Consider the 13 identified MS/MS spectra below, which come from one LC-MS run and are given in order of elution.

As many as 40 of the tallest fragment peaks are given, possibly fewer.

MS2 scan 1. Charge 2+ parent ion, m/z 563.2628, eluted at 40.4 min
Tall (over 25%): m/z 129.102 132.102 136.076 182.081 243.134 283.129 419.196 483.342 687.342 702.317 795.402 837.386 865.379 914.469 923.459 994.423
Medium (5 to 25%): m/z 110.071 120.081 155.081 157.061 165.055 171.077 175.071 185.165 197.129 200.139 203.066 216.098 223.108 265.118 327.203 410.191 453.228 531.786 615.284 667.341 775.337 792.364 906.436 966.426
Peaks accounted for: y1 +I at 132.102, y5 at 667.341, y6 +Q at 795.402, y7 +Q at 923.459, b2 +SD at 203.066, b5 +QQR at 615.284, b6 +S at 702.317, b7 +Y at 865.379, b8 +E at 994.423, y2-H2O at 243.134, y7-NH3 at 906.436, y7-H2O^2 at 453.228, a2 at 175.071, a7 at 837.386, a8 at 966.426, imm Y at 136.076
Suggested sequence: SDQQRSYEI (confident, 99%)
Mass error: +1.1 ppm
Share of listed intensity explained: 52%
Protein match: CDK5 regulatory subunit-associated protein 2 (CDK5RAP2, Q96SN8)
Order taken from the database: S1-D2

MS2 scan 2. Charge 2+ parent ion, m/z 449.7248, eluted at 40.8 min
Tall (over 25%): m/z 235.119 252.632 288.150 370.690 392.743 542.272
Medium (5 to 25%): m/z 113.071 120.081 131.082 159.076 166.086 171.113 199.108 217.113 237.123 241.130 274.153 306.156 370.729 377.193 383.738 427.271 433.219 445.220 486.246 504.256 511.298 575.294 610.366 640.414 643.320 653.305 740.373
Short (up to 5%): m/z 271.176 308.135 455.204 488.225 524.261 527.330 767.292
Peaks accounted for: y1 +F at 166.086, y2 +A at 237.123, y4 +HA at 445.220, y5 +P at 542.272, y6 +T at 643.320, y7 +P at 740.373, y7^2 at 370.690, b2 +AS at 159.076, a2 at 131.082, int. PHA at 306.156, int. PHAA at 377.193, int. PTPH at 433.219, int. PTPHA at 504.256, int. PTPHAA at 575.294, imm F at 120.081
Suggested sequence: ASPTPHAAF (confident, 99%)
Mass error: +0.6 ppm
Share of listed intensity explained: 43%
Protein match: Protein YIF1B (YIF1B, Q5BJH7)
Order taken from the database: A1-S2, H6-A7

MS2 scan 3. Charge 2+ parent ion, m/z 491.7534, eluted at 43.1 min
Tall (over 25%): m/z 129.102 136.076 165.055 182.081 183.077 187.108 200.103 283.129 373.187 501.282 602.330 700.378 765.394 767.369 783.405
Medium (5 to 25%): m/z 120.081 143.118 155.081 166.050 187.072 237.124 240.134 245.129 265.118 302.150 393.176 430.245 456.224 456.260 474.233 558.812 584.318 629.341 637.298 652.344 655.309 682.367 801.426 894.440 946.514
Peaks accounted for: y1 +Y at 182.081, y2 +T at 283.129, y6 at 655.309, y7 +K at 783.405, b2 +AQ at 200.103, b6 at 629.341, b7 +A at 700.378, b8 +T at 801.426, y2-H2O at 265.118, y4-H2O at 393.176, y6-H2O at 637.298, y7-H2O at 765.394, y8-NH3 at 894.440, b2-NH3 at 183.077, b7-H2O at 682.367, int. PF at 245.129, int. PFG at 302.150, int. PFGA at 373.187, int. KPFG at 430.245, int. PFGAT at 474.233, int. QKPF at 501.282, imm F at 120.081, imm Y at 136.076
Suggested sequence: AQKPFGATY (confident, 99%)
Mass error: +0.3 ppm
Share of listed intensity explained: 68%
Protein match: DEP domain-containing protein 7 (DEPDC7, Q96QD5)
Order taken from the database: A1-Q2, P4-G6

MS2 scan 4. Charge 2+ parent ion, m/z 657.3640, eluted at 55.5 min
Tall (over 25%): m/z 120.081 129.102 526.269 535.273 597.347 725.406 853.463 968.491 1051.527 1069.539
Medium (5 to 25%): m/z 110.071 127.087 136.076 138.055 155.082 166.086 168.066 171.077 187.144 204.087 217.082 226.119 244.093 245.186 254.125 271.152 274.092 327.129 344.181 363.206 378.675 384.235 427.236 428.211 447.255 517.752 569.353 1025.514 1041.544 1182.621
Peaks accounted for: y2 +IL at 245.186, b2 +NR at 271.152, b3 +I at 384.235, b6 +GGV at 597.347, b7 +Q at 725.406, b7^2 at 363.206, b8 +Q at 853.463, b8^2 at 427.236, b9 +D at 968.491, b10 +T at 1069.539, b10^2 at 535.273, b11 +I at 1182.621, b2-NH3 at 254.125, b10-H2O at 1051.527, b10-H2O^2 at 526.269, a6 at 569.353, a10 at 1041.544, int. DT at 217.082, int. QD at 244.093
Suggested sequence: NRIGGVQQDTIL (confident, 99%)
Mass error: +2.7 ppm
Share of listed intensity explained: 64%
Protein match: Prohibitin-2 (PHB2, Q99623)
Order taken from the database: N1-R2, G4-V6

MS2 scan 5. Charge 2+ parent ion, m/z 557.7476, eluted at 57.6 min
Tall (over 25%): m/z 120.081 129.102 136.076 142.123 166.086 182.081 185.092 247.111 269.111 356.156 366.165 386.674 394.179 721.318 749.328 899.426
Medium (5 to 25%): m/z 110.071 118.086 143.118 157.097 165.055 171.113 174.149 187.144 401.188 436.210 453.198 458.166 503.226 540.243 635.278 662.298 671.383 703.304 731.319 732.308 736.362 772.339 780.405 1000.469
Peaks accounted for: y1 +Y at 182.081, y2 +S at 269.111, y3 +P at 366.165, y4 +S at 453.198, y7 +PGN at 721.318, b2 +VM[Oxidation] at 247.111, b3 +F at 394.179, b6 +PGN at 662.298, b7 +S at 749.328, y7-H2O at 703.304, b7-H2O at 731.319, b7-NH3 at 732.308, int. SP-CO at 157.097, int. SP at 185.092, int. PGNS at 356.156, int. PGNSPS at 540.243, imm F at 120.081, imm Y at 136.076
Suggested sequence: VM[Oxidation]FPGNSPSY (confident, 99%)
Mass error: +0.5 ppm
Share of listed intensity explained: 55%
Protein match: Serine/threonine-protein phosphatase 4 regulatory subunit 2 (PPP4R2, Q9NY27)
Order taken from the database: V1-M2, P4-N6

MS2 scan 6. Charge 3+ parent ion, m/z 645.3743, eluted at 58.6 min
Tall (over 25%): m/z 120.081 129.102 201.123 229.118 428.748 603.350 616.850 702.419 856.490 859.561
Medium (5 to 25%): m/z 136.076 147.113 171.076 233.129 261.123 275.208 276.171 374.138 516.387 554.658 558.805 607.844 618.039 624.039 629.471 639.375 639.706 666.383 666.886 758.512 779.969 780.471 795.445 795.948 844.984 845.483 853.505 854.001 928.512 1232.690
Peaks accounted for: y1 +K at 147.113, y2 +K at 275.208, y4 +LK at 516.387, y5 +I at 629.471, y6 +E at 758.512, y7 +T at 859.561, y10 +PEM[Oxidation] at 1232.690, y10^2 at 616.850, y11^2 +V at 666.383, y13^2 +KV at 779.969, y14^2 +F at 853.505, b2 +DL at 229.118, b5 +FKV at 603.350, b6 +V at 702.419, b8 +PE at 928.512, y1-H2O at 129.102, y10-H2O^2 at 607.844, y14-NH3^2 at 844.984, a2 at 201.123, precursor-CH4SO^3 at 624.039, precursor-H2O^3 at 639.375, int. FK at 276.171, int. PEM[Oxidation] at 374.138, imm F at 120.081, precursor-H2O^3 isotope at 639.706, y11^2 isotope at 666.886, y13^2 isotope at 780.471, y14-NH3^2 isotope at 845.483, y14^2 isotope at 854.001
Suggested sequence: DLFKVVPEM[Oxidation]TEILKKK (confident, 99%)
Mass error: +2.7 ppm
Share of listed intensity explained: 73%
Protein match: Electron transfer flavoprotein subunit alpha, mitochondrial (ETFA, P13804)
Order taken from the database: D1-L2, K4-V5, P7-E8, L13-K14

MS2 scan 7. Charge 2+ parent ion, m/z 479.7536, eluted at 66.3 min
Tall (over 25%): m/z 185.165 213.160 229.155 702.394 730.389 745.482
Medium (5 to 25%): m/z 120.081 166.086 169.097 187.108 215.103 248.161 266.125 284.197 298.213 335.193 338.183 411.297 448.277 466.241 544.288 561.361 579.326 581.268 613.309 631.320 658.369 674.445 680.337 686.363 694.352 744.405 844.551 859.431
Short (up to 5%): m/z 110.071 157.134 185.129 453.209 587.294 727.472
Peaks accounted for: y1 +F at 166.086, y4 +HQL at 544.288, y6 +SL at 744.405, y7 +D at 859.431, b2 +VD at 215.103, b6 at 680.337, a2 at 187.108, imm H at 110.071, imm F at 120.081
Suggested sequence: VDSLHQLF (probable, 85%)
Mass error: +0.7 ppm
Share of listed intensity explained: 10%
Protein match: Ganglioside-induced differentiation-associated protein 2 (GDAP2, Q9NXN4)
Order taken from the database: S3-L4, H5-Q6

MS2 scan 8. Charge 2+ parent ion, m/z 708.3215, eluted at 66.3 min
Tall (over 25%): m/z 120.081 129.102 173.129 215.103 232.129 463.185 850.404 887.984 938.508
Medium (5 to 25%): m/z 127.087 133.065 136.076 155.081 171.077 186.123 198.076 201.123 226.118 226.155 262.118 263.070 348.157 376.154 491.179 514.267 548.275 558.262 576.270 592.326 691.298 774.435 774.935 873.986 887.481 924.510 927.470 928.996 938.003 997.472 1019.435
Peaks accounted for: y2 +NV at 232.129, b2 +TV at 201.123, b3 +M[Oxidation] at 348.157, b4 +D at 463.185, b5 +I at 576.270, b6 +D at 691.298, y2-NH3 at 215.103, b5-H2O at 558.262, b10-H2O at 1019.435, a2 at 173.129, a5 at 548.275, int. FN at 262.118, int. M[Oxidation]D at 263.070, int. M[Oxidation]DI at 376.154, int. M[Oxidation]DID at 491.179, imm F at 120.081
Suggested sequence: TVM[Oxidation]DIDTSGTFNV (confident, 99%)
Mass error: -0.1 ppm
Share of listed intensity explained: 52%
Protein match: Peroxisomal 2,4-dienoyl-CoA reductase [(3E)-enoyl-CoA-producing] (DECR2, Q9NUI1)
Order taken from the database: T1-V2, T7-F11, N12-V13

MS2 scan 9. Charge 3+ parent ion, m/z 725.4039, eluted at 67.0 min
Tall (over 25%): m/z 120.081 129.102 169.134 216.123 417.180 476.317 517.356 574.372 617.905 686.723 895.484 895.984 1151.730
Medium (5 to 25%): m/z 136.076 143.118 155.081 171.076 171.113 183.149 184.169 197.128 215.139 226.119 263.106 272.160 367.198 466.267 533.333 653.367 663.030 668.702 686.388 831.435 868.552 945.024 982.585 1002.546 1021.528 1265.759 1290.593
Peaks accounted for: y18^2 at 1002.546, y18^3 at 668.702, b2 +GL at 171.113, b3 +T at 272.160, b10 at 1021.528, b15^2 at 831.435, b16^2 +K at 895.484, a2 at 143.118, b16^2 isotope at 895.984
Suggested sequence: GLTLGHVVDEIQRNEKPVVA (probable, 90%)
Mass error: +2.0 ppm
Share of listed intensity explained: 22%
Protein match: Peroxisomal bifunctional enzyme (EHHADH, Q08426)
Order taken from the database: G1-L2, L4-E10, I11-E15, P17-A20

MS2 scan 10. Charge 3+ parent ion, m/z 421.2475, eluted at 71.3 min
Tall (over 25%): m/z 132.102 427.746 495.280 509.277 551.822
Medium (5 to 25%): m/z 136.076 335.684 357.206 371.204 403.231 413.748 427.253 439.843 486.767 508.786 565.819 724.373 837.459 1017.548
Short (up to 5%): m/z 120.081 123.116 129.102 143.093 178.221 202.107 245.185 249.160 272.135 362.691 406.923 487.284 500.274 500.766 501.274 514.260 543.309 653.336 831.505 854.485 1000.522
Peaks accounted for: y1 +L at 132.102, y2 +L at 245.185, b2 +RD at 272.135, b4 +LE at 514.260, b5^2 +R at 335.684, b6^2 +A at 371.204, b7 +L at 854.485, b7^2 at 427.746, b8 +Y at 1017.548, b8^2 at 509.277, b9^2 +L at 565.819, y8-NH3^2 at 487.284, b5-NH3 at 653.336, b6-NH3 at 724.373, b6-NH3^2 at 362.691, b7-NH3 at 837.459, b8-NH3 at 1000.522, b8-H2O^2 at 500.274, b8-NH3^2 at 500.766, imm Y at 136.076
Suggested sequence: RDLERALYLL (confident, 99%)
Mass error: +1.3 ppm
Share of listed intensity explained: 52%
Protein match: Antigen peptide transporter 2 (TAP2, Q03519)
Order taken from the database: R1-D2, L3-E4

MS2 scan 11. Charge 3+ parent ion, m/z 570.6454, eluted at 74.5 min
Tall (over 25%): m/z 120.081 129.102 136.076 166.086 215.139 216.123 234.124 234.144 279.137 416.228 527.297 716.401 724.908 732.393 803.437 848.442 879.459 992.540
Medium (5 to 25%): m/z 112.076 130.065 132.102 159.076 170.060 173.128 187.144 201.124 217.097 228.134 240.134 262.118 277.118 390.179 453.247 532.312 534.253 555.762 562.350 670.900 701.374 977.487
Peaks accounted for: y2 +KS at 234.144, y5 +AVQ at 532.312, y7 +AE at 732.393, y8 +F at 879.459, y9 +L at 992.540, y13^2 at 724.908, b2 +NF at 262.118, b3 +Q at 390.179, y13-NH3^2 at 716.401, b6-NH3 at 701.374, a2 at 234.124, imm F at 120.081
Suggested sequence: NFQVTKLFAEAVQKS (confident, 99%)
Mass error: -0.3 ppm
Share of listed intensity explained: 38%
Protein match: Carbamoyl-phosphate synthase [ammonia], mitochondrial (CPS1, P31327)
Order taken from the database: N1-F2, V4-K6, A9-E10, A11-Q13, K14-S15

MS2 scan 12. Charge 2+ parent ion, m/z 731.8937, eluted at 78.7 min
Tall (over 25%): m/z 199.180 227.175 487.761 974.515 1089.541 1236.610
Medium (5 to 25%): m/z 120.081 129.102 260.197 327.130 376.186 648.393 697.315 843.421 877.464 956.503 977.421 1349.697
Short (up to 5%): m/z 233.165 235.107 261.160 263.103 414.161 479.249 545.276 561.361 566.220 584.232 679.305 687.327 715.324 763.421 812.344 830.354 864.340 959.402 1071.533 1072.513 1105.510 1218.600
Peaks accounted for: y2 +KL at 260.197, y5 +STL at 561.361, y6 +S at 648.393, y7 +D at 763.421, y8 +N at 877.464, y9 +P at 974.515, y9^2 at 487.761, y10 +D at 1089.541, y10^2 at 545.276, y11 +F at 1236.610, y12 +L at 1349.697, b2 +IL at 227.175, y9-H2O at 956.503, y9-NH3^2 at 479.249, y10-H2O at 1071.533, y11-H2O at 1218.600, a2 at 199.180, int. LF-CO at 233.165, int. FD-CO at 235.107, int. LF at 261.160, int. FD at 263.103, int. DPN at 327.130, int. LFD at 376.186, int. PNDS at 414.161, imm F at 120.081
Suggested sequence: ILFDPNDSSTLKL (confident, 99%)
Mass error: +0.9 ppm
Share of listed intensity explained: 86%
Protein match: UDP-glucuronosyltransferase 2B10 (UGT2B10, P36537)
Order taken from the database: S9-L11, K12-L13

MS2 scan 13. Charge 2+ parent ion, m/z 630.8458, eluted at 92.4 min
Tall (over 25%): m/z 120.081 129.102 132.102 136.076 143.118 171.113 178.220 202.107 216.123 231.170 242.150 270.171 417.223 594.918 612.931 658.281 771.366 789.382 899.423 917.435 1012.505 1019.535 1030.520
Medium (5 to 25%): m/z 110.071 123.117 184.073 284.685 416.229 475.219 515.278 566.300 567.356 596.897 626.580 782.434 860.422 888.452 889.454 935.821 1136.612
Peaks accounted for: y1 +L at 132.102, y2 +V at 231.170, y10 at 1019.535, b2 +GL at 171.113, b3 +A at 242.150, b10 at 917.435, b11 +L at 1030.520, b10-H2O at 899.423, b11-H2O at 1012.505, a2 at 143.118, int. PFTE at 475.219, imm F at 120.081
Suggested sequence: GLAPFTEGGSLVL (probable, 90%)
Mass error: +0.7 ppm
Share of listed intensity explained: 38%
Protein match: Apolipoprotein L1 (APOL1, O14791)
Order taken from the database: G1-L2, P4-S10

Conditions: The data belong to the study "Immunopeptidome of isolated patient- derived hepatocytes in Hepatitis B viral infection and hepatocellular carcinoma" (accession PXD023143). This one is from Homo sapiens. Sample preparation did not include digestion with a protease. Fragmentation was carried out by HCD, with Orbitrap Fusion Lumos as the instrument.